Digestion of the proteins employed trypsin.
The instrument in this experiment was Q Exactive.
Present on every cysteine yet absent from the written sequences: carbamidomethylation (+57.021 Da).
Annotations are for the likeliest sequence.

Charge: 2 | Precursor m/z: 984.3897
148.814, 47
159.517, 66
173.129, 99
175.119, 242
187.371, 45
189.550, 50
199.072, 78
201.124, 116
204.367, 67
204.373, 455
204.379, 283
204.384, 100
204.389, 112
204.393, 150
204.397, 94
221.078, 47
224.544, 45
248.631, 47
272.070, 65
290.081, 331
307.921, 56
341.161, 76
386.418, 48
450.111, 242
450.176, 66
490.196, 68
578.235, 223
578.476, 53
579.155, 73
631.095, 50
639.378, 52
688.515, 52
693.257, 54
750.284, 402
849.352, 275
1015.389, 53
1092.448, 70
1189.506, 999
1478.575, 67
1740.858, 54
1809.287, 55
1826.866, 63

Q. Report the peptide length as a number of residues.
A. Length: 16 residues.

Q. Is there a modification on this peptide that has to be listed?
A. No reportable modification.

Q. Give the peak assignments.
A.
| m/z | ion |
|---|---|
| 175.119 | y1 |
| 450.176 | y3 |
| 578.235 | y4 |
| 693.257 | y5 |
| 750.284 | y6 |
| 849.352 | y7 |
| 1092.448 | y9 |
| 1189.506 | y10 |
| 1478.575 | y12 |
| 201.124 | b2 |
| 490.196 | b4 |
| 173.129 | a2 |
| 272.070 | int. CE-H2O |
| 290.081 | int. CE |
| 341.161 | int. PGW |
| 450.111 | int. CEC |
| 579.155 | int. CECE |

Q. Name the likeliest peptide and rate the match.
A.
#1 SLCECEPGWVGDQCDR, firm, 99%

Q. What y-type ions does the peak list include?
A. y1, y3, y4, y5, y6, y7, y9, y10 and y12.

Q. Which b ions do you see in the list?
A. b2 and b4.

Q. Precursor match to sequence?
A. From the calculated m/z, 984.3877, an error of +2.1 ppm follows.

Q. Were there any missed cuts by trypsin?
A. It has none.